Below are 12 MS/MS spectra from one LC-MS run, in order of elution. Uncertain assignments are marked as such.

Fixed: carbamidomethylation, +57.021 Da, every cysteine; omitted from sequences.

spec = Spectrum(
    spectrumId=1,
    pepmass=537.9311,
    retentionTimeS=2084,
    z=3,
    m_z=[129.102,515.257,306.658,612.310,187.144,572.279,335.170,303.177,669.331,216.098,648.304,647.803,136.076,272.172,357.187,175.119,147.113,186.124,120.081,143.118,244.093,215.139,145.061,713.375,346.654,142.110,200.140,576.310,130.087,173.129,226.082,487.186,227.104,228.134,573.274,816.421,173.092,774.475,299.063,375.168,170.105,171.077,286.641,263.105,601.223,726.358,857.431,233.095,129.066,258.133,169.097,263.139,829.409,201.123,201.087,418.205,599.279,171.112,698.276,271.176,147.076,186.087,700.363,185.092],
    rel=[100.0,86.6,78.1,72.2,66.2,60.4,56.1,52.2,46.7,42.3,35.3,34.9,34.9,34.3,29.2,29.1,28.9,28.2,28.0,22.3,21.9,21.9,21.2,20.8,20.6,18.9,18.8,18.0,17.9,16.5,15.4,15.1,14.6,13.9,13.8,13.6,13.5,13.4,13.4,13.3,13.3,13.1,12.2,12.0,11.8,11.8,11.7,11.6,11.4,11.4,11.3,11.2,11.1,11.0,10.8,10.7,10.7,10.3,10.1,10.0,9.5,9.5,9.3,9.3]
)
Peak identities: no assignments
Ranked matches: not identified

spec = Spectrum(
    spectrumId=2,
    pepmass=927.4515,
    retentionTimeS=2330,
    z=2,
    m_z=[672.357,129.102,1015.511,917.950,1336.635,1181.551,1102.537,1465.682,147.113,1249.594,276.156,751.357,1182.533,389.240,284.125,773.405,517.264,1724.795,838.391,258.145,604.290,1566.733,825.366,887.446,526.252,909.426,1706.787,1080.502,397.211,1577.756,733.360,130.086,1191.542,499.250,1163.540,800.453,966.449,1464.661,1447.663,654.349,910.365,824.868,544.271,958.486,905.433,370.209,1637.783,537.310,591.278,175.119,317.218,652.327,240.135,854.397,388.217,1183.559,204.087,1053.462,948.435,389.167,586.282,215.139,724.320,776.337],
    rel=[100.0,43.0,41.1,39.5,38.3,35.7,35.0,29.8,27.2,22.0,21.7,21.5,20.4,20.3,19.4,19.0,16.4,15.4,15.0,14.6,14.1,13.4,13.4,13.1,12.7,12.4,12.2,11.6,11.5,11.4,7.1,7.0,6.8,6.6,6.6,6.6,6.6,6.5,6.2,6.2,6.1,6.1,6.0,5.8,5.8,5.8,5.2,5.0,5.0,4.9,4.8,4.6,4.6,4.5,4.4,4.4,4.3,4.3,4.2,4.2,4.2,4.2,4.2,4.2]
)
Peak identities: 147.113 = y1 +K, 276.156 = y2 +E, 389.240 = y3 +I, 672.357 = y6 +PGE, 773.405 = y7 +T, 887.446 = y8 +N, 958.486 = y9 +A, 1015.511 = y10 +G, 1102.537 = y11 +S, 1249.594 = y12 +F, 1336.635 = y13 +S, 1465.682 = y14 +E, 1566.733 = y15 +T, 1637.783 = y16 +A, 1724.795 = y17 +S, 388.217 = b4, 517.264 = b5 +E, 604.290 = b6 +S, 751.357 = b7 +F, 838.391 = b8 +S, 966.449 = b10 +GA, 1080.502 = b11 +N, 1181.551 = b12 +T, 591.278 = b12++, 1464.661 = b15 +PGE, 1577.756 = b16 +I, 1706.787 = b17 +E, 129.102 = y1-H2O, 130.086 = y1-NH3, 258.145 = y2-H2O, 654.349 = y6-H2O, 1447.663 = y14-H2O, 854.397 = y17-NH3++, 370.209 = b4-H2O, 499.250 = b5-H2O, 586.282 = b6-H2O, 733.360 = b7-H2O, 948.435 = b10-H2O, 1163.540 = b12-H2O, 724.320 = b15-NH3++, 917.950 = precursor-H2O++, 284.125 = int. PGE, 389.167 = int. SATE, 397.211 = int. PGEI, 526.252 = int. PGEIE
Ranked matches:
#1 KSATESFSGANTPGEIEK selected as M+1 (confidence 0.99)

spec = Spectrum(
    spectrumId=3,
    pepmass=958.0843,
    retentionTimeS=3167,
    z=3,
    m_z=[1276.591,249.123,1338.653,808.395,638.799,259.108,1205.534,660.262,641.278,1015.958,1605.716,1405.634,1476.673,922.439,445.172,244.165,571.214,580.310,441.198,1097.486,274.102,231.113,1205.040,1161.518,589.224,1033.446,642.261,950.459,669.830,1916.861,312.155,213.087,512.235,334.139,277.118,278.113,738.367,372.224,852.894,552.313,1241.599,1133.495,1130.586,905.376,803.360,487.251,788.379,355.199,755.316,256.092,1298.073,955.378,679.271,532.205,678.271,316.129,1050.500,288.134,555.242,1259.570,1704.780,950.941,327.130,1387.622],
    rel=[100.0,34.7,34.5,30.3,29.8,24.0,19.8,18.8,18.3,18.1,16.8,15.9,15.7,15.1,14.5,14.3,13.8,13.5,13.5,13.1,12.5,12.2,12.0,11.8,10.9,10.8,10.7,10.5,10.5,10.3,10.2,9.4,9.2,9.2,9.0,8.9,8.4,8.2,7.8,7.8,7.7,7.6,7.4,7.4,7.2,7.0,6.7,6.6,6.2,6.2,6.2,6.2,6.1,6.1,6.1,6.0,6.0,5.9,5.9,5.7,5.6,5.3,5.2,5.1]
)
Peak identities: 244.165 = y2 +PK, 372.224 = y3 +Q, 487.251 = y4 +D, 808.395 = y7 +PSH, 922.439 = y8 +N, 1050.500 = y9 +Q, 1276.591 = y11 +PE, 638.799 = y11++, 1405.634 = y12 +E, 1476.673 = y13 +A, 1605.716 = y14 +E, 803.360 = y14++, 1704.780 = y15 +V, 852.894 = y15++, 1916.861 = y17 +PD, 1015.958 = y18++ +N, 1097.486 = y19++ +Y, 1161.518 = y21++ +GA, 1205.040 = y22++ +S, 1298.073 = y24++ +GE, 277.118 = b2 +EF, 334.139 = b3 +G, 678.271 = b7, 955.378 = b9 +YN, 355.199 = y3-NH3, 1259.570 = y11-NH3, 1387.622 = y12-H2O, 259.108 = b2-H2O, 316.129 = b3-H2O, 445.172 = b4-H2O, 532.205 = b5-H2O, 589.224 = b6-H2O, 660.262 = b7-H2O, 249.123 = a2, 213.087 = int. PD, 256.092 = int. GES-H2O, 274.102 = int. GES, 278.113 = int. YN, 312.155 = int. PDV, 327.130 = int. NPD, 441.198 = int. PDVE, 512.235 = int. PDVEA, 641.278 = int. PDVEAE, 679.271 = b7 M+1, 1205.534 = y22++ M+1
Ranked matches:
#1 EFGESGAYNPDVEAEPEQNPSHDQPK selected as M+1 (confidence 0.99)

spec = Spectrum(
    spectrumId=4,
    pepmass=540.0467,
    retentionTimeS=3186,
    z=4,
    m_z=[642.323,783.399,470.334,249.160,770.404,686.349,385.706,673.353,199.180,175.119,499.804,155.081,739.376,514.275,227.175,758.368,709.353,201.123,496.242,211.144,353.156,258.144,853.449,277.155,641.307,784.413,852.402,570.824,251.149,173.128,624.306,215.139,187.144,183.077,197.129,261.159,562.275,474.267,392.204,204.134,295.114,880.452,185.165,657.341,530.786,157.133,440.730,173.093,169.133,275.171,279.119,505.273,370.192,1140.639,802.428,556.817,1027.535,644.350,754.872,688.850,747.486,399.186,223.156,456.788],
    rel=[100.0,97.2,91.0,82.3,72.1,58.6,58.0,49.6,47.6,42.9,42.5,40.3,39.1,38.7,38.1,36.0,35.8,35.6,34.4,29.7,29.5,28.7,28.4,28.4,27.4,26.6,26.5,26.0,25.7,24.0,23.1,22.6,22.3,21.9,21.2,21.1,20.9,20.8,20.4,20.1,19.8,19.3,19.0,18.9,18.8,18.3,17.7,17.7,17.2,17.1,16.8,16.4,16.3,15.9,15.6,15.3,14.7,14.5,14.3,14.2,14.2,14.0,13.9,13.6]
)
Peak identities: 275.171 = y2 +QK, 673.353 = y6, 770.404 = y7 +P, 385.706 = y7++, 1027.535 = b10, 514.275 = b10++, 644.350 = b12++ +IF, 258.144 = y2-NH3, 505.273 = b10-H2O++
Ranked matches:
#1 KAEKPVTDSAIFVPPSVDQK selected as M+1 (confidence 0.90)

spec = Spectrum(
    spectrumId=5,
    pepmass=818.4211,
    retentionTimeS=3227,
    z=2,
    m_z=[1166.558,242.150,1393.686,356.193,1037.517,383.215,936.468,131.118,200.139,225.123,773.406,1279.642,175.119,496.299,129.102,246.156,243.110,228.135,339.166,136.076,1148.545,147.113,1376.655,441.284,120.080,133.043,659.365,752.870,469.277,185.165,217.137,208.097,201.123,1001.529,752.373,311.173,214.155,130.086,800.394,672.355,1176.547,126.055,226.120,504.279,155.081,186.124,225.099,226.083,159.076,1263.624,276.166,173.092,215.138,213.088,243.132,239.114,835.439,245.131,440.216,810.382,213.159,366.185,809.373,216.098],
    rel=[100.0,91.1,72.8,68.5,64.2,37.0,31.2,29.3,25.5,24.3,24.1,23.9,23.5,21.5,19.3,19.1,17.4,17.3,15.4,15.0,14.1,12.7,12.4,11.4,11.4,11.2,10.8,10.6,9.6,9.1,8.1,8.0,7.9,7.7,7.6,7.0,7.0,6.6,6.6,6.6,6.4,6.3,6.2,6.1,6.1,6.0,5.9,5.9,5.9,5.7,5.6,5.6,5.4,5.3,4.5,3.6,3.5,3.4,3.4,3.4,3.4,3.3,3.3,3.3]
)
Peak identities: 175.119 = y1 +R, 246.156 = y2 +A, 383.215 = y3 +H, 496.299 = y4 +I, 659.365 = y5 +Y, 773.406 = y6 +N, 936.468 = y7 +Y, 1037.517 = y8 +T, 1166.558 = y9 +E, 1279.642 = y10 +I, 1393.686 = y11 +N, 242.150 = b2 +IQ, 356.193 = b3 +N, 469.277 = b4 +I, 366.185 = y3-NH3, 1148.545 = y9-H2O, 1376.655 = y11-NH3, 752.373 = y12-H2O++, 752.870 = y12-NH3++, 225.123 = b2-NH3, 339.166 = b3-NH3, 214.155 = a2, 441.284 = a4, 200.139 = int. NI-CO, 215.138 = int. IE-CO, 228.135 = int. NI, 243.110 = int. QN, 243.132 = int. IE, 136.076 = Y immonium
Ranked matches:
#1 IQNIETYNYIHAR selected as M+1 (confidence 0.99)

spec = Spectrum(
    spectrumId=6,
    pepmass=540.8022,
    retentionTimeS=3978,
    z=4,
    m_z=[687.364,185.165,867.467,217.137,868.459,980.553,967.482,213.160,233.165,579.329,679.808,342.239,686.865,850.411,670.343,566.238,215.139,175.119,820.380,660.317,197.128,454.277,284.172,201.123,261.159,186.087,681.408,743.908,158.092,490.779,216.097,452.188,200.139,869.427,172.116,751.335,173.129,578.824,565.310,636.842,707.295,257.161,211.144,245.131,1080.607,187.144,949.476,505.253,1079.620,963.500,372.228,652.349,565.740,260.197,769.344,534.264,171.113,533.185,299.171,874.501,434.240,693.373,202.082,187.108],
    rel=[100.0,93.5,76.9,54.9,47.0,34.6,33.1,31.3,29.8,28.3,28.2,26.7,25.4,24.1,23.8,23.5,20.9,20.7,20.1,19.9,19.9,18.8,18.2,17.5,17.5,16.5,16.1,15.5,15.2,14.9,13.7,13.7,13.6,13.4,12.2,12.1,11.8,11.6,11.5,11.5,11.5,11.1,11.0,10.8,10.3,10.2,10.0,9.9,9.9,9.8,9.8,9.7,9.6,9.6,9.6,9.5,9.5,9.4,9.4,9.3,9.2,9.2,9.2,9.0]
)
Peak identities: 284.172 = y2 +HK, 454.277 = y4 +GL, 681.408 = y6 +NL, 867.467 = y8 +GE, 434.240 = y8++, 980.553 = y9 +L, 490.779 = y9++, 1079.620 = y10 +V, 213.160 = b2 +LV, 185.165 = a2
Ranked matches:
#1 LVTLHDQSSVVLGENLGLHK selected as M+1 (confidence 0.90)

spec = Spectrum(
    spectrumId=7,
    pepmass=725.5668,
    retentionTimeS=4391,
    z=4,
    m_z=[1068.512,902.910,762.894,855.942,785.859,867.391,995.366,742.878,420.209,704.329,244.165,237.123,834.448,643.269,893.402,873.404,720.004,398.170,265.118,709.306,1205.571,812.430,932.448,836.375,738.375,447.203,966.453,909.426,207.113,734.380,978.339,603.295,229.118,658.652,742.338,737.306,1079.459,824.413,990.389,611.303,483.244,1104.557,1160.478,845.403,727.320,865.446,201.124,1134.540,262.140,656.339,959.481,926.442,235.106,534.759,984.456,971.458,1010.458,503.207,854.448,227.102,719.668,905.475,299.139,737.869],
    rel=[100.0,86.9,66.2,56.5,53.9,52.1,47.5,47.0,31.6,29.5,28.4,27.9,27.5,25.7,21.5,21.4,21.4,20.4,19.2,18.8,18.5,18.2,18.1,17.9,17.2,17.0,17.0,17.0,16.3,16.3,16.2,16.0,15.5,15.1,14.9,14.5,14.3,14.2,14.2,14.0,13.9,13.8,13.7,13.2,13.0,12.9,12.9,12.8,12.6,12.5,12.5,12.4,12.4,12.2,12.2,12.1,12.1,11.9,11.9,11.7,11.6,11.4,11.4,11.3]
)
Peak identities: 262.140 = y2 +DK, 420.209 = y4 +SA, 656.339 = y6 +HV, 971.458 = y8 +WE, 1068.512 = y9 +P, 534.759 = y9++, 1205.571 = y10 +H, 603.295 = y10++, 704.329 = y12++ +AM, 785.859 = y13++ +Y, 867.391 = y14++ +Y, 902.910 = y15++ +A, 265.118 = b2 +YT, 995.366 = b9, 978.339 = b9-NH3, 237.123 = a2, 398.170 = int. AYY, 503.207 = int. YAMH
Ranked matches:
#1 YTTDNNGNDVAYYAMHPWEHVSADK selected as M+1 (confidence 0.99)

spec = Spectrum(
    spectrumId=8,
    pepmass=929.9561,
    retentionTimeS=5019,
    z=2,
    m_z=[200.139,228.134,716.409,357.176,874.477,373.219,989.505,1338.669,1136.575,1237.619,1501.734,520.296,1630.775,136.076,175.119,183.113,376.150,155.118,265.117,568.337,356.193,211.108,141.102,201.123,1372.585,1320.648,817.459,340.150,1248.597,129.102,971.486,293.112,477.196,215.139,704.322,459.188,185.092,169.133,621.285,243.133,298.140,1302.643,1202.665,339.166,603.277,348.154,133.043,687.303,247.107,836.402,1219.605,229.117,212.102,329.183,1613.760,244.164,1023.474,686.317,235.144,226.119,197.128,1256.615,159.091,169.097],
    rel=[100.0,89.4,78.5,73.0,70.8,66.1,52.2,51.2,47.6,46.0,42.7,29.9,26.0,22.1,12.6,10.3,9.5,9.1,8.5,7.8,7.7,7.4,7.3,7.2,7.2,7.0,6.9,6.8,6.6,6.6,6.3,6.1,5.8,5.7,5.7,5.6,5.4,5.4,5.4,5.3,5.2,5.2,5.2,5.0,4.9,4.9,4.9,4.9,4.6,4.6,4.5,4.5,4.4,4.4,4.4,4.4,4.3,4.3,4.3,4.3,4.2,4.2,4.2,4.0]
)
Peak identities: 175.119 = y1 +R, 373.219 = y3 +PT, 716.409 = y6 +PVF, 817.459 = y7 +T, 874.477 = y8 +G, 989.505 = y9 +D, 1136.575 = y10 +F, 1237.619 = y11 +T, 1338.669 = y12 +T, 1501.734 = y13 +Y, 1630.775 = y14 +E, 228.134 = b2 +NI, 357.176 = b3 +E, 621.285 = b5 +YT, 356.193 = y3-NH3, 971.486 = y9-H2O, 1219.605 = y11-H2O, 1320.648 = y12-H2O, 1613.760 = y14-NH3, 211.108 = b2-NH3, 339.166 = b3-H2O, 340.150 = b3-NH3, 603.277 = b5-H2O, 704.322 = b6-H2O, 200.139 = a2, 329.183 = a3, 169.133 = int. PV-CO, 197.128 = int. PV, 215.139 = int. IE-CO, 243.133 = int. IE, 247.107 = int. YT-H2O, 265.117 = int. YT, 293.112 = int. EY, 136.076 = Y immonium
Ranked matches:
#1 NIEYTTFDGTPVFPTR selected as M+1 (confidence 0.99)

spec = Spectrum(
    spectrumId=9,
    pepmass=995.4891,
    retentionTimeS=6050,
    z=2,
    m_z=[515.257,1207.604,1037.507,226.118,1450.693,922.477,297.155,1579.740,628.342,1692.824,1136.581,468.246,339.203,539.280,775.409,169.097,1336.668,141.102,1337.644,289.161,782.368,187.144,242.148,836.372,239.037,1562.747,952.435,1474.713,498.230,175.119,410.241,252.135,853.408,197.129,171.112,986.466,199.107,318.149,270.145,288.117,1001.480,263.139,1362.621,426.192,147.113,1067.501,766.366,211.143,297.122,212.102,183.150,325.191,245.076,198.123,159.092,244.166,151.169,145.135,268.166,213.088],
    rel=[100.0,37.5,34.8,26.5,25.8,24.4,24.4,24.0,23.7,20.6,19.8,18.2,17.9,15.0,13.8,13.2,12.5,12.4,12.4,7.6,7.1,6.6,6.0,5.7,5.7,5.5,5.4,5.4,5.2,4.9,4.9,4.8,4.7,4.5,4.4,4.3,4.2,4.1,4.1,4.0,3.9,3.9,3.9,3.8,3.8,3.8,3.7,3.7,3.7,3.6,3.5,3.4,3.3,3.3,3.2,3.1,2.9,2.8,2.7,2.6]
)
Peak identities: 175.119 = y1 +R, 289.161 = y2 +N, 515.257 = y4 +PE, 628.342 = y5 +L, 775.409 = y6 +F, 922.477 = y7 +F, 1037.507 = y8 +D, 1136.581 = y9 +V, 1207.604 = y10 +A, 1450.693 = y12 +NE, 1579.740 = y13 +E, 1692.824 = y14 +L, 169.097 = b2 +AP, 297.155 = b3 +Q, 410.241 = b4 +L, 539.280 = b5 +E, 782.368 = b7 +NE, 853.408 = b8 +A, 1067.501 = b10 +VD, 1474.713 = b13 +FFL, 498.230 = y4-NH3, 836.372 = b8-NH3, 141.102 = a2, 986.466 = precursor-NH3++, 171.112 = int. AV, 183.150 = int. LP-CO, 198.123 = int. PQ-CO, 211.143 = int. LP, 226.118 = int. PQ, 242.148 = int. QL, 339.203 = int. PQL, 468.246 = int. PQLE
Ranked matches:
#1 APQLENEAVDFFLPENR selected as M+1 (confidence 0.99)

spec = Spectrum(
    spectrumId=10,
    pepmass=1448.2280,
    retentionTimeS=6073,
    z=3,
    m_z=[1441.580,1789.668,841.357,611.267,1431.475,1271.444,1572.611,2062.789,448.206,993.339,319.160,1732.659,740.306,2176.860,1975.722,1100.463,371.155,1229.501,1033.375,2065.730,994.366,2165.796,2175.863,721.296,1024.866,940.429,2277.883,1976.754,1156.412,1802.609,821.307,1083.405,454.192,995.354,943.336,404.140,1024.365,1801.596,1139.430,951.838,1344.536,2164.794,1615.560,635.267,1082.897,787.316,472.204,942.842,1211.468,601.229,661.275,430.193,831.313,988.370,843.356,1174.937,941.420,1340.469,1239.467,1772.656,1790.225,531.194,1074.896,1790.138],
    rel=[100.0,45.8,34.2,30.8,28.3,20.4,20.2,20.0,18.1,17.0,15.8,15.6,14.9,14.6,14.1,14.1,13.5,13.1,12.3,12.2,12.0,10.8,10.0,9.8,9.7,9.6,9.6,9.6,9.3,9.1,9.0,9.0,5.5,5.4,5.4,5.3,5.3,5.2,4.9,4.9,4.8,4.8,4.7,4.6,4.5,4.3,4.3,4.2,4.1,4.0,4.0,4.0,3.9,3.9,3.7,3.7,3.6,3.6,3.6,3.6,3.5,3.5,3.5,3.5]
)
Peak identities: 319.160 = y3 +DGK, 448.206 = y4 +E, 611.267 = y5 +Y, 740.306 = y6 +E, 841.357 = y7 +T, 940.429 = y8 +V, 1100.463 = y9 +C, 1229.501 = y10 +E, 1344.536 = y11 +D, 1441.580 = y12 +P, 721.296 = y12++, 1572.611 = y13 +M, 1732.659 = y14 +C, 1789.668 = y15 +G, 1975.722 = y16 +W, 988.370 = y16++, 2062.789 = y17 +S, 2175.863 = y18 +L, 661.275 = b6, 821.307 = b7 +C, 993.339 = b9 +GD, 1156.412 = b10 +Y, 1271.444 = b11 +D, 1431.475 = b12 +C, 1615.560 = b14 +PS, 1801.596 = b16 +GE, 951.838 = b17++ +T, 2065.730 = b18 +Y, 1033.375 = b18++, 2164.794 = b19 +V, 1082.897 = b19++, 2277.883 = b20 +L, 1139.430 = b20++, 430.193 = y4-H2O, 1211.468 = y10-H2O, 1772.656 = y15-NH3, 942.842 = b17-H2O++, 1024.365 = b18-H2O++, 371.155 = int. PSGE, 404.140 = int. WGC, 472.204 = int. PSGET, 601.229 = int. PDECV, 635.267 = int. PSGETY, 943.336 = b17-H2O++ M+1, 1024.866 = b18-H2O++ M+1, 1083.405 = b19++ M+1, 1802.609 = b16 M+1, 2165.796 = b19 M+1, 2176.860 = y18 M+1
Ranked matches:
#1 GFHGDFCGDYDCPSGETYVLSWGCMPDECVTEYEDGK selected as M+3 (confidence 0.99)

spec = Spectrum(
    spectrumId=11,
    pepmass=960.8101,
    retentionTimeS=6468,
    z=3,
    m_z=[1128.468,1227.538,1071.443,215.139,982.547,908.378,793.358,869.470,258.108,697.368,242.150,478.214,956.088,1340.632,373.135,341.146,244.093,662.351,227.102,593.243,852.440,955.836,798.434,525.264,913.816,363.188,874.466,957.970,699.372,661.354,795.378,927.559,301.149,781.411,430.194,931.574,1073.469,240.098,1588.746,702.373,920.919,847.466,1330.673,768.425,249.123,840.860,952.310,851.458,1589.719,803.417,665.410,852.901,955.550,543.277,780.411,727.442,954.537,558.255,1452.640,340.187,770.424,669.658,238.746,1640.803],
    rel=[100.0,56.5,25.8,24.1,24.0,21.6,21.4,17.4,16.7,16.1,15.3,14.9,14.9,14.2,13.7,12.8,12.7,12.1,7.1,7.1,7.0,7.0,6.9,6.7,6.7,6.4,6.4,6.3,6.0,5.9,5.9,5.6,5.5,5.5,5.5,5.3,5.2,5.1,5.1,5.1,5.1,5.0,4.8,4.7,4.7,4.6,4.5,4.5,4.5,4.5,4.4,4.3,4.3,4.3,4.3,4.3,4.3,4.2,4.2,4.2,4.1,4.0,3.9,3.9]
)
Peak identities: 363.188 = y3 +SEK, 478.214 = y4 +D, 593.243 = y5 +D, 793.358 = y7 +SL, 908.378 = y8 +D, 1071.443 = y9 +Y, 1128.468 = y10 +G, 1227.538 = y11 +V, 1340.632 = y12 +L, 215.139 = b2 +TL, 699.372 = b6, 798.434 = b7 +V, 869.470 = b8 +A, 982.547 = b9 +I, 781.411 = b7-NH3, 851.458 = b8-H2O, 852.440 = b8-NH3, 240.098 = int. QE-H2O, 242.150 = int. LQ, 244.093 = int. NE, 258.108 = int. QE, 301.149 = int. TAQ, 430.194 = int. QETA
Ranked matches:
#1 TLLQNEVAIQETAQLVGYDSLDDSEK selected as M+1 (confidence 0.99)

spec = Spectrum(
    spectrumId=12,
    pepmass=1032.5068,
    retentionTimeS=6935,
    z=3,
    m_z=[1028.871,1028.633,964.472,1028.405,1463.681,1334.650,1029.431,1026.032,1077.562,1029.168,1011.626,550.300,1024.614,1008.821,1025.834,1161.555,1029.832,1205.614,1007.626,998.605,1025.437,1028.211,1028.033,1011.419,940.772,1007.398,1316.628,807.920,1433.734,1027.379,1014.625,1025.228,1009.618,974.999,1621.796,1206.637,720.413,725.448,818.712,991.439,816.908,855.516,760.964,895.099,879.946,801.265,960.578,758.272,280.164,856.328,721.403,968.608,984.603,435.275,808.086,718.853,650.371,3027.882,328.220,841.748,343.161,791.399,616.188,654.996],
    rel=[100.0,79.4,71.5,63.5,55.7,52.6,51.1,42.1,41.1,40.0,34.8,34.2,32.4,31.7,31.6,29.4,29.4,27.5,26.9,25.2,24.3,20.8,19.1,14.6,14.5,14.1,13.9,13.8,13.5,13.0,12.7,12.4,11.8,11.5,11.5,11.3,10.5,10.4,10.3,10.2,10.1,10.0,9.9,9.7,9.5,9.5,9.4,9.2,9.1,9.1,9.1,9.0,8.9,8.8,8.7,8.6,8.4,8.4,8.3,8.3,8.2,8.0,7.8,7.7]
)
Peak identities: 435.275 = y3 +LFR, 550.300 = y4 +D, 720.413 = y6 +AV, 964.472 = y8 +DE, 1077.562 = y9 +I, 1205.614 = y10 +Q, 1334.650 = y11 +E, 1433.734 = y12 +V, 1316.628 = y23++, 991.439 = b8, 1161.555 = b10 +GI, 1463.681 = b13 +STN, 807.920 = y14-NH3++
Ranked matches:
#1 GIEYLHYN[+0.9840]GISTNPTVEQIDEAVDLFR selected as M+1 (confidence 0.90)

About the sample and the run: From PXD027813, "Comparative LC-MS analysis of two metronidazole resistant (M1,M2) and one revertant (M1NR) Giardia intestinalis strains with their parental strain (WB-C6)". Sample source (organism): Giardia lamblia ATCC 50803. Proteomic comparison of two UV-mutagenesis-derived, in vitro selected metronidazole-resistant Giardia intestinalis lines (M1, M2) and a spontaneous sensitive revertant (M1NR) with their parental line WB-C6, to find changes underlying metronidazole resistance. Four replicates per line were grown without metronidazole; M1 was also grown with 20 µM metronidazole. Recorded for this sample: material: trophozoite cells; medium: TYI-S-33; strain: WB-C6; genotype: parental, metronidazole sensitive. Cleavage enzyme: trypsin. Tandem mass spectra were obtained on Q Exactive Plus by means of HCD fragmentation.